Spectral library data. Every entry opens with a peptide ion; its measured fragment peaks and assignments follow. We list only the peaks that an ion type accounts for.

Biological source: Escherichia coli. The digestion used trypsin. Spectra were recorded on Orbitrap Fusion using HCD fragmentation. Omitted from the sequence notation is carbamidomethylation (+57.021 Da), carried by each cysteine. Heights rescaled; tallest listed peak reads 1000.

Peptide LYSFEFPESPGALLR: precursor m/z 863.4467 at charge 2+
175.118(422) <y_1>
249.159(375) <a_2>
277.155(256) <b_2>
346.176(221) <b_3-H2O>
364.150(243) <int. SFE>
626.397(184) <y_6>
673.348(111) <y_12-NH3²⁺>
713.429(208) <y_7>
939.525(1000) <y_9>
1086.592(257) <y_10>
1087.596(276) <y_10 isotope>
1088.597(334) <y_10 2nd isotope>
1215.635(112) <y_11>
1449.733(111) <y_13>
1450.736(157) <y_13 isotope>
1451.735(159) <y_13 2nd isotope>
Probability: 99%

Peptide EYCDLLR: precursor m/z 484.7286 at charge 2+
102.055(66) <a_1>
133.043(763) <C(cam) immonium>
136.075(491) <Y immonium>
175.119(795) <y_1>
199.180(294) <int. LL-CO>
227.175(119) <int. LL>
265.118(672) <a_2>
271.176(62) <y_2-NH3>
275.102(277) <b_2-H2O>
276.064(223) <int. CD>
288.203(571) <y_2>
293.113(90) <b_2>
329.671(61) <y_5-H2O²⁺>
338.675(191) <y_5²⁺>
389.148(69) <int. CDL>
401.286(527) <y_3>
435.132(232) <b_3-H2O>
516.313(869) <y_4>
550.160(149) <b_4-H2O>
659.320(71) <y_5-NH3>
676.343(1000) <y_5>
Probability: 99%

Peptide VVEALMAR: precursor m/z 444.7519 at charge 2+
102.055(62) <E immonium>
104.053(52) <M immonium>
171.149(1000) <a_2>
175.119(276) <y_1>
199.144(304) <b_2>
246.156(74) <y_2>
300.155(45) <int. VEA>
360.170(46) <y_3-NH3>
377.196(116) <y_3>
490.280(98) <y_4>
561.317(288) <y_5>
672.351(64) <y_6-H2O>
690.359(919) <y_6>
789.428(132) <y_7>
Probability: 99%

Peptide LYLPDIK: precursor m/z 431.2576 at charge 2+
129.102(187) <y_1-H2O>
130.086(79) <y_1-NH3>
136.075(834) <Y immonium>
147.112(217) <y_1>
183.149(37) <int. LP-CO>
211.144(28) <int. LP>
213.087(206) <int. PD>
242.186(43) <y_2-H2O>
249.159(1000) <a_2>
260.197(564) <y_2>
277.155(459) <b_2>
326.171(318) <int. LPD>
375.224(76) <y_3>
439.255(72) <int. LPDI>
454.266(29) <y_4-H2O>
472.276(632) <y_4>
567.350(59) <y_5-H2O>
585.361(473) <y_5>
748.424(174) <y_6>
Probability: 99%

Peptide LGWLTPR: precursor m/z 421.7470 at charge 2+
143.118(141) <a_2>
158.092(81) <y_1-NH3>
159.091(1000) <W immonium>
171.113(177) <b_2>
175.119(470) <y_1>
197.128(87) <int. LT-H2O>
215.139(121) <int. LT>
244.108(152) <int. GW>
255.146(156) <y_2-NH3>
272.173(248) <y_2>
328.181(253) <y_5-NH3²⁺>
357.192(125) <b_3>
373.219(428) <y_3>
468.292(92) <y_4-H2O>
486.303(760) <y_4>
672.382(280) <y_5>
729.403(681) <y_6>
Probability: 99%

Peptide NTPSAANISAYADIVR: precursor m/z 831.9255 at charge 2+
175.118(631) <y_1>
188.102(314) <a_2>
216.097(301) <b_2>
238.118(272) <int. PSA-H2O>
256.128(259) <int. PSA>
327.166(275) <int. PSAA>
357.176(138) <int. TPSA>
387.270(215) <y_3>
441.208(191) <int. PSAAN>
554.291(186) <int. PSAANI>
724.377(324) <y_14²⁺>
724.881(380) <y_14²⁺ isotope>
725.381(442) <y_14²⁺ 2nd isotope>
736.397(199) <y_6>
807.434(185) <y_7>
894.466(1000) <y_8>
1007.548(278) <y_9>
1121.591(476) <y_10>
1192.623(326) <y_11>
1263.661(195) <y_12>
1350.699(140) <y_13>
1447.752(307) <y_14>
Probability: 99%